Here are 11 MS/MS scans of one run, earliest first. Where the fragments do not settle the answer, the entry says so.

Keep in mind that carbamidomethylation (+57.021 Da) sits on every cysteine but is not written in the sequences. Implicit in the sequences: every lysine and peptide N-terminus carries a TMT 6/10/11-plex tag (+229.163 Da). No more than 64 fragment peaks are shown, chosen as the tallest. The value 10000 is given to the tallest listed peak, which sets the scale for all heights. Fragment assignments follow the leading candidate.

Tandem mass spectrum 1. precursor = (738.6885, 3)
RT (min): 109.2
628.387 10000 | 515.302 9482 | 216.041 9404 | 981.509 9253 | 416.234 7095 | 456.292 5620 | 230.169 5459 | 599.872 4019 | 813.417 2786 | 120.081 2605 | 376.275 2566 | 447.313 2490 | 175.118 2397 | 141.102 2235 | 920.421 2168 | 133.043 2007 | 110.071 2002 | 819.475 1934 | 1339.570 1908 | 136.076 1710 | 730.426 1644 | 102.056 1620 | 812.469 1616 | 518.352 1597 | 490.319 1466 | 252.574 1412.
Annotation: y1 at 175.118, y4 at 456.292, y7 at 813.417, y9 at 981.509, b2 at 416.234, b3 at 515.302, b4 at 628.387, b6-18 at 812.469, imm. E at 102.056, imm. C(cam) at 133.043, imm. Y at 136.076, imm. Y(ph) at 216.041, tag ion at 230.169
Ranked matches:
1. GEVITTY[Phospho]CPANNEPIAR - 65%
2. GEVITT[Phospho]YCPANNEPIAR - 10%
3. GEVIT[Phospho]TYCPANNEPIAR - 10%
Source protein: Alpha-aminoadipic semialdehyde dehydrogenase (Aldh7a1, Q9DBF1)

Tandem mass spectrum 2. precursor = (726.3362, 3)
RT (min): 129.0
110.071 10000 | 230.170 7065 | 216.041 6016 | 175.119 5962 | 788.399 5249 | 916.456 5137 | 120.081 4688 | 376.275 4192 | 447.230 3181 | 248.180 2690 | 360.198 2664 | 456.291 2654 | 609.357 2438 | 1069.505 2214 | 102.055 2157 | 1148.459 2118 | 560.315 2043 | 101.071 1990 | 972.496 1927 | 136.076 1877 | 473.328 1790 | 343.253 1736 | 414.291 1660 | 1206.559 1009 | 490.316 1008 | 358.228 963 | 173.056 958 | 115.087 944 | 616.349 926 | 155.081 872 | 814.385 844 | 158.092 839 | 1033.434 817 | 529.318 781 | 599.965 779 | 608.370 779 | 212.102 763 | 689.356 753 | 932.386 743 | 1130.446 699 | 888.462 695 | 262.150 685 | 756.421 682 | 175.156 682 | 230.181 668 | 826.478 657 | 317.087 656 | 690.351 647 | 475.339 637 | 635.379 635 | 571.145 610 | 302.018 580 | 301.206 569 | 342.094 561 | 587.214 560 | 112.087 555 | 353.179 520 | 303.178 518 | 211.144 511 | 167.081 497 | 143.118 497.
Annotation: y1 at 175.119, y3 at 303.178, y4 at 360.198, y5 at 447.230, y6 at 560.315, y7 at 689.356, y8 at 932.386, y9 at 1033.434, y10 at 1148.459, b1 at 343.253, b3 at 529.318, b4 at 616.349, b6 at 788.399, b7 at 916.456, y1-17 at 158.092, y10-18 at 1130.446, a7 at 888.462, int TY[Phospho]EL at 587.214, imm. Q at 101.071, imm. E at 102.055, imm. R-17 at 112.087, imm. Y at 136.076, imm. Y(ph) at 216.041, tag ion at 230.170
Ranked matches:
1. IEGSGDQIDTY[Phospho]ELSGGAR - 99%
Modified residues: phosphorylation on Y11 | Explained intensity: 51% | Source protein: Dynamin-1 (Dnm1, P39053)

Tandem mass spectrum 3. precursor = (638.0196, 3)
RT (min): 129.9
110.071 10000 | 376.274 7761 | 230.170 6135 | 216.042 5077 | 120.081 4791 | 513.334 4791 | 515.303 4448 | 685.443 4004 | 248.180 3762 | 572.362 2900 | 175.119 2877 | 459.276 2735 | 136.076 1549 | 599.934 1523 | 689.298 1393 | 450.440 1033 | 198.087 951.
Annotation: y1 at 376.274, y2 at 513.334, b2 at 459.276, b3 at 572.362, b4 at 685.443, imm. H at 110.071, imm. Y at 136.076, imm. Y(ph) at 216.042, tag ion at 230.170
Ranked matches:
1. TQILAASY[Phospho]ELHK - 80%
2. TQILAAS[Phospho]YELHK - 10%
Source protein: Spectrin beta chain, non-erythrocytic 1 (Sptbn1, Q62261)

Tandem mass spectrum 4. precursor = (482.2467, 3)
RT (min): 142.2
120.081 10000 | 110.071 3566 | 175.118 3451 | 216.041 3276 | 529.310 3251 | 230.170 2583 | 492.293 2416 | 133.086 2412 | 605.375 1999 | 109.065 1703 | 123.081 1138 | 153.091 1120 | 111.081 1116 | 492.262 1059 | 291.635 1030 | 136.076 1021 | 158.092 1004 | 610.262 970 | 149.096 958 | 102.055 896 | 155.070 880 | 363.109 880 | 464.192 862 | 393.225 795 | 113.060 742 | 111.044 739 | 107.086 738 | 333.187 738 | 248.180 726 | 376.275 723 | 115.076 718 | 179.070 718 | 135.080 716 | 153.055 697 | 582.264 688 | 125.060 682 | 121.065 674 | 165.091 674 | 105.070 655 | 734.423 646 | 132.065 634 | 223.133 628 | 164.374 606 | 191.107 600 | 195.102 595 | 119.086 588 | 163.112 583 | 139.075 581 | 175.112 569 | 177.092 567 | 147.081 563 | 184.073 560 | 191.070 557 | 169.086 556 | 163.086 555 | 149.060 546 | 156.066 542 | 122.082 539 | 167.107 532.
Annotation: y1 at 175.118, y3 at 393.225, y4 at 492.293, y5 at 605.375, y6 at 734.423, b2 at 610.262, y1-17 at 158.092, a2 at 582.264, imm. E at 102.055, imm. H at 110.071, imm. F at 120.081, imm. Y at 136.076, imm. Y(ph) at 216.041, tag ion at 230.170
Ranked matches:
1. Y[Phospho]HTEIVFAR - 98%
Modified residues: phosphorylation on Y1 | Explained intensity: 47% | Source protein: Sodium/potassium-transporting ATPase subunit alpha-1 (Atp1a1, Q8VDN2)

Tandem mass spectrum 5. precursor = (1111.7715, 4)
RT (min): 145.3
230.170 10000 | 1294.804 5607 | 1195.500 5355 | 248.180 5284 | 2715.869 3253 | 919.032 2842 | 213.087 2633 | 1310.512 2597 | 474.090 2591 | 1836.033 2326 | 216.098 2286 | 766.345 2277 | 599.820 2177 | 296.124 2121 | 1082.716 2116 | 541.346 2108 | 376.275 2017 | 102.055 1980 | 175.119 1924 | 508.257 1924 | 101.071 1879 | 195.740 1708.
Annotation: y1 at 175.119, y5 at 541.346, y8 at 1082.716, y10 at 1294.804, y15 at 1836.033, b2 at 508.257, b4 at 766.345, b9 at 1195.500, b10 at 1310.512, int DY[Phospho]D at 474.090, imm. Q at 101.071, imm. E at 102.055, tag ion at 230.170
Ranked matches:
1. YDEEGGGEEDQDY[Phospho]DLSQLQQPDTVEPDAIKPVGIR - 75%
2. YDEEGGGEEDQDYDLS[Phospho]QLQQPDTVEPDAIKPVGIR - 15%
Source protein: Cadherin-2 (Cdh2, P15116)

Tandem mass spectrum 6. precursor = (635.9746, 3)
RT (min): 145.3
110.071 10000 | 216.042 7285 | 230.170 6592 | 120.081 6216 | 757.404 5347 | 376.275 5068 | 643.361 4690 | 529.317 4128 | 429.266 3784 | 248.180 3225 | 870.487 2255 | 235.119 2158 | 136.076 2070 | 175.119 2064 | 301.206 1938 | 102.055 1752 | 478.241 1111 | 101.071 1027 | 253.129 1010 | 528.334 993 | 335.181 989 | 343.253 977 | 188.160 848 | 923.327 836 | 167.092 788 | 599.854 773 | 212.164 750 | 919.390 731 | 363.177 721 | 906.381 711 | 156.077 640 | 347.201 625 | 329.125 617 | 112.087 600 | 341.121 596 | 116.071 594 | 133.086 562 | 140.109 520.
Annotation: y1 at 116.071, y2 at 253.129, y5 at 478.241, y8 at 923.327, b1 at 301.206, b2 at 429.266, b3 at 528.334, b4 at 643.361, b5 at 757.404, b6 at 870.487, y2-18 at 235.119, y4-18 at 363.177, imm. Q at 101.071, imm. H at 110.071, imm. Y at 136.076, imm. Y(ph) at 216.042, tag ion at 230.170
Ranked matches:
1. AQVDNLLY[Phospho]DSPGAHP - 95%
2. AQVDNLLYDS[Phospho]PGAHP - 5%
Modified residues: phosphorylation on Y8 | Explained intensity: 61% | Source protein: Spermatogenesis-associated protein 2-like protein (Spata2l, Q8BNN1)

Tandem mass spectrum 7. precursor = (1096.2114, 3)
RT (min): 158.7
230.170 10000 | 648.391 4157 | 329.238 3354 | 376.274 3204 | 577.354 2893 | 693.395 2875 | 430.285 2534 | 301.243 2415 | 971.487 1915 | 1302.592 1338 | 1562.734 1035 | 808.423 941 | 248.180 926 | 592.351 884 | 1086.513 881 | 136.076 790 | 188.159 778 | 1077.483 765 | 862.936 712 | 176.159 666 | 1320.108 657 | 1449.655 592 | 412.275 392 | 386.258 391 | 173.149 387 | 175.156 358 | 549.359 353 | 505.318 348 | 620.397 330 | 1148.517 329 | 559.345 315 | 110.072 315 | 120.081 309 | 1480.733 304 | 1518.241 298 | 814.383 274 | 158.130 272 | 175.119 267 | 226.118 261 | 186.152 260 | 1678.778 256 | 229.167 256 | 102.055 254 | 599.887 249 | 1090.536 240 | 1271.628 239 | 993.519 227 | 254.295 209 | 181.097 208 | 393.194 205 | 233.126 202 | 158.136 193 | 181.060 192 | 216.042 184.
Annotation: y1 at 376.274, y2 at 505.318, y3 at 592.351, y4 at 693.395, y5 at 808.423, y6 at 971.487, y7 at 1086.513, y9 at 1302.592, y10 at 1449.655, y11 at 1562.734, y17(2+) at 1320.108, b1 at 329.238, b2 at 430.285, b3 at 577.354, b4 at 648.391, b10(2+) at 862.936, b2-18 at 412.275, b3-18 at 559.345, a1 at 301.243, a3 at 549.359, a4 at 620.397, p-17(3+) at 1090.536, int PTY[Phospho]KYD at 1077.483, imm. E at 102.055, imm. F at 120.081, imm. Y at 136.076, imm. Y(ph) at 216.042, tag ion at 230.170
Ranked matches:
1. VTFAPTY[Phospho]KYDLFSEDYDTSEK - 70%
2. VTFAPTYKY[Phospho]DLFSEDYDTSEK - 25%
Source protein: Synaptojanin-1 (Synj1, Q8CHC4)

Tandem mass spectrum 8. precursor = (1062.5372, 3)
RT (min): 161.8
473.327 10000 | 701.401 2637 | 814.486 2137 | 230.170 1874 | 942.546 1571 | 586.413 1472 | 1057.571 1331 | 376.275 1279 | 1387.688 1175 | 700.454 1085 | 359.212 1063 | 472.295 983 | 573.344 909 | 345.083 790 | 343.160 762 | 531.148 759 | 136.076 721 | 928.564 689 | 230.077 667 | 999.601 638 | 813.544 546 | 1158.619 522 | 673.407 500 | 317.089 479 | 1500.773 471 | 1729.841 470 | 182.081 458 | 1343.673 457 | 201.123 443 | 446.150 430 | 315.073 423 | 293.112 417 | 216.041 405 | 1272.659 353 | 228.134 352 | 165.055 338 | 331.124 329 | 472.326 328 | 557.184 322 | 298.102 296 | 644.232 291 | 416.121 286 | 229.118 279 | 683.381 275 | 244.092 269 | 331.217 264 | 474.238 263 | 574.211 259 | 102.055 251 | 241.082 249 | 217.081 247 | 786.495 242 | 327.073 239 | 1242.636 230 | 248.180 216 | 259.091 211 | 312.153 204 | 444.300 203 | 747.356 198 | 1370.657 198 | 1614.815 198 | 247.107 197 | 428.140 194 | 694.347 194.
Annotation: y1 at 376.275, y2 at 473.327, y3 at 586.413, y4 at 700.454, y5 at 813.544, y6 at 928.564, y7 at 999.601, y8 at 1242.636, y9 at 1343.673, b1 at 359.212, b2 at 472.295, b3 at 573.344, b4 at 701.401, b5 at 814.486, b6 at 942.546, b7 at 1057.571, b8 at 1158.619, b9 at 1272.659, b10 at 1387.688, b11 at 1500.773, b12 at 1614.815, b13 at 1729.841, b10-17 at 1370.657, a1 at 331.217, a2 at 444.300, a4 at 673.407, a5 at 786.495, int DI-28 at 201.123, int DT at 217.081, int IN at 228.134, int DI at 229.118, int ND at 230.077, int QD at 244.092, int Y[Phospho]A at 315.073, int TY[Phospho]-28 at 317.089, int TY[Phospho]-18 at 327.073, int DTN at 331.124, int NDI at 343.160, int TY[Phospho] at 345.083, int TY[Phospho]A at 416.121, int DTND at 446.150, int TY[Phospho]AD at 531.148, imm. E at 102.055, imm. Y at 136.076, imm. Y(ph) at 216.041, tag ion at 230.170
Ranked matches:
1. EITQIQDTNDINDITY[Phospho]ADLNLPK - 98%
Modified residues: phosphorylation on Y16 | Explained intensity: 89%

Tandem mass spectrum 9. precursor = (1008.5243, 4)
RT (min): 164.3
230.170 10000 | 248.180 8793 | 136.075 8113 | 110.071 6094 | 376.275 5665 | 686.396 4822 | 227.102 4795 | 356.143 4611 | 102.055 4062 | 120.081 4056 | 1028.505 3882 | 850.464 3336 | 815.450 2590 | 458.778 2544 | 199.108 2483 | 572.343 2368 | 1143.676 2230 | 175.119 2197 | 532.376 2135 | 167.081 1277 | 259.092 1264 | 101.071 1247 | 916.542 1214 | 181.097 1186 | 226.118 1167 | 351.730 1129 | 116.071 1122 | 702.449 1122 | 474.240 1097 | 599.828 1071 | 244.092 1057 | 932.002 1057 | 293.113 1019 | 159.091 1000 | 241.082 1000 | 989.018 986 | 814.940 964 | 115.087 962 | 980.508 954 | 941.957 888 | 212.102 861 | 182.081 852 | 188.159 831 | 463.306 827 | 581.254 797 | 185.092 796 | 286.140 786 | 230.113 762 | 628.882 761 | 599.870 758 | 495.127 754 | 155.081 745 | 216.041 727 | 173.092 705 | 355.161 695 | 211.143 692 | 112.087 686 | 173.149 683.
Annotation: y1 at 376.275, y2 at 532.376, y16(2+) at 1028.505, b2 at 702.449, b2(2+) at 351.730, b4 at 916.542, b4(2+) at 458.778, b6 at 1143.676, b6(2+) at 572.343, b7(2+) at 628.882, b8(2+) at 686.396, b10(2+) at 814.940, b11(2+) at 850.464, b12(2+) at 932.002, int GVE at 286.140, int PEE at 356.143, imm. Q at 101.071, imm. E at 102.055, imm. R-17 at 112.087, imm. Y at 136.075, imm. Y(ph) at 216.041, tag ion at 230.170
Ranked matches:
1. KDVDVQIDQEAYLPEEIAGGVEIY[Phospho]NGDRK - 90%
Modified residues: phosphorylation on Y24 | Explained intensity: 52% | Source protein: V-type proton ATPase subunit E 1 (Atp6v1e1, P50518)

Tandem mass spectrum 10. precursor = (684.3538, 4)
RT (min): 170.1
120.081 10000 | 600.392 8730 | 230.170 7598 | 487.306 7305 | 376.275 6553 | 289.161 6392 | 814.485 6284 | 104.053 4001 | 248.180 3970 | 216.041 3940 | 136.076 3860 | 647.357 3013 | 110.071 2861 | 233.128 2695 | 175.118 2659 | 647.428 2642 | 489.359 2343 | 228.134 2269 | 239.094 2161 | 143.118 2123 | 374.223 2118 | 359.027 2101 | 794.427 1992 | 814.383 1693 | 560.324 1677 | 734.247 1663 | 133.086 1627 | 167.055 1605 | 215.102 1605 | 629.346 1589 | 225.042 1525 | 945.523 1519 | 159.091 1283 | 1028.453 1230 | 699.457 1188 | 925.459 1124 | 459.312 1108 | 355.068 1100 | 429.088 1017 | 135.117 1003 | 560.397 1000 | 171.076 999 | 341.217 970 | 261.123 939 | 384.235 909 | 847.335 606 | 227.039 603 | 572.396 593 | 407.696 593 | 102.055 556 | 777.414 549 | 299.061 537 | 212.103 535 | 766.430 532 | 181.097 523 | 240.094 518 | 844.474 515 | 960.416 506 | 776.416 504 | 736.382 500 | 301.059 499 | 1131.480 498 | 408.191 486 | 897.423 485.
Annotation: y1 at 175.118, y2 at 289.161, y5 at 734.247, y6 at 847.335, y7 at 960.416, y9 at 1131.480, b2 at 374.223, b3 at 487.306, b4 at 600.392, b5 at 699.457, b6 at 814.485, b7 at 945.523, a3 at 459.312, a4 at 572.396, int NLI at 341.217, int SDK at 560.324, imm. M at 104.053, imm. Y at 136.076, imm. Y(ph) at 216.041, tag ion at 230.170
Ranked matches:
1. GSLIVDMVSDKGNLIY[Phospho]SDNR - 99%
Modified residues: phosphorylation on Y16 | Explained intensity: 46% | Source protein: Glutamate receptor ionotropic, NMDA 2A (Grin2a, P35436)

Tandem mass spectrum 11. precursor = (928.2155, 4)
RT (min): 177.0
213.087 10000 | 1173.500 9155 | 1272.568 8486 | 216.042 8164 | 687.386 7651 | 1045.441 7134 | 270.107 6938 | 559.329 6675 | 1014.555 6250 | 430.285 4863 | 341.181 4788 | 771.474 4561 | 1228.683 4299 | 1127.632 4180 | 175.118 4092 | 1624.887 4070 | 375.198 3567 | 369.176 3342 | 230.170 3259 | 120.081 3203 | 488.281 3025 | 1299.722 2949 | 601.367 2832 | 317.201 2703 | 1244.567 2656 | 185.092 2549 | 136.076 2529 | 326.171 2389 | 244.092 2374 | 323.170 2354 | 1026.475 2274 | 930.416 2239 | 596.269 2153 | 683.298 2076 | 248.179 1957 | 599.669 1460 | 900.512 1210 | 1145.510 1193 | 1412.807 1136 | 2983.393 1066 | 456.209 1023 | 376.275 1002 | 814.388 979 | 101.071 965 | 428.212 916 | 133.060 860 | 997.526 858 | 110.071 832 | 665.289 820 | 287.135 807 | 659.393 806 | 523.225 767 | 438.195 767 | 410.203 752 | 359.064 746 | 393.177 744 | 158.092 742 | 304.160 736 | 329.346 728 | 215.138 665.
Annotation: y1 at 175.118, y2 at 304.160, y3 at 375.198, y4 at 488.281, y5 at 601.367, y7 at 771.474, y8 at 900.512, y9 at 1014.555, y10 at 1127.632, y11 at 1228.683, y12 at 1299.722, y13 at 1412.807, y15 at 1624.887, b1 at 317.201, b2 at 430.285, b3 at 559.329, b4 at 687.386, b5 at 930.416, b6 at 1045.441, b7 at 1173.500, b8 at 1272.568, y1-17 at 158.092, y2-17 at 287.135, y9-17 at 997.526, a4 at 659.393, a7 at 1145.510, a8 at 1244.567, int PD-28 at 185.092, int PD at 213.087, int TL at 215.138, int DQ at 244.092, int PDG at 270.107, int LPD at 326.171, int Y[Phospho]D at 359.064, int VPDG at 369.176, int PDGVS at 456.209, imm. Q at 101.071, imm. Y at 136.076, imm. Y(ph) at 216.042, tag ion at 230.170
Ranked matches:
1. SLEQY[Phospho]DQVPDGVSGTSLPDLATLNEGILLAER - 99%
Modified residues: phosphorylation on Y5 | Explained intensity: 83% | Source protein: Epidermal growth factor receptor substrate 15-like 1 (Eps15l1, Q60902)

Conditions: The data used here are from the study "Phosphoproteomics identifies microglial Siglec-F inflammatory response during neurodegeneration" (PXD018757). The sample was sourced from Mus musculus. Sample conditions: method: TMT labelled, phosphopeptide enrichment, LC-MS/MS; extract: phosphotyrosine enrichment. Proteins were proteolysed with trypsin. Fragmentation by HCD.